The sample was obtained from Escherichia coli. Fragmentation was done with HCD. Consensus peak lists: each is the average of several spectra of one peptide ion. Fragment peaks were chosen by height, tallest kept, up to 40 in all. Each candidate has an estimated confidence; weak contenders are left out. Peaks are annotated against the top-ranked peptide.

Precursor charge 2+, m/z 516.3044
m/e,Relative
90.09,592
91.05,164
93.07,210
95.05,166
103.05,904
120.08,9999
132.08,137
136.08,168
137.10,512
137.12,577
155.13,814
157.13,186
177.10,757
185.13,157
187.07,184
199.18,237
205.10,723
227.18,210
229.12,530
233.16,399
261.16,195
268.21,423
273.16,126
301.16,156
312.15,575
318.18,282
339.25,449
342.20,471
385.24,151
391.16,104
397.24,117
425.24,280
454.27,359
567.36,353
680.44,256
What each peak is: 155.13 y1; 268.21 y2; 339.25 y3; 454.27 y4; 567.36 y5; 680.44 y6; 205.10 b2; 137.12 y1-18; 177.10 a2; 157.13 int(AL-28); 185.13 int(AL); 187.07 int(DA); 199.18 int(LL-28); 227.18 int(LL); 229.12 int(LD); 233.16 int(FL-28); 261.16 int(FL); 318.18 int(GFL); 342.20 int(LLD); 120.08 Imm-F
Rank 1: FGFLLDALK(+8.01)
Estimated probability: 0.99
Mods: a heavy SILAC label on K9; Explained intensity: 80%; Cleavages seen: 7 of 8; Protein match: Aspartate--tRNA ligase (aspS, P21889); Residues: 514-522; Protein's organism: Escherichia coli; Order not fixed by the main ion series: F1-G2